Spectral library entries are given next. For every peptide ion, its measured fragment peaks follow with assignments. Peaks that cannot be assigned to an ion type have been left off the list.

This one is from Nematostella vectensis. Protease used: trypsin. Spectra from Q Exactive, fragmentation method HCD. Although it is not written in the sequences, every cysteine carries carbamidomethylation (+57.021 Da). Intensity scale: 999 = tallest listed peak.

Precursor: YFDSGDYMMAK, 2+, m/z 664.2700
104.053	31 = M immonium
120.081	393 = F immonium
129.102	120 = y1-H2O
130.086	42 = y1-NH3
136.076	999 = Y immonium
147.113	105 = y1
201.123	59 = y2-NH3
203.066	52 = DS internal
218.150	59 = y2
260.087	122 = DSG internal
263.103	31 = FD internal
283.144	652 = a2
311.139	93 = b2
349.191	96 = y3
426.164	36 = b3
480.230	46 = y4
643.292	60 = y5
815.342	58 = y7
902.373	124 = y8
1017.399	285 = y9
1164.468	59 = y10
Confidence in the match: very high, 99%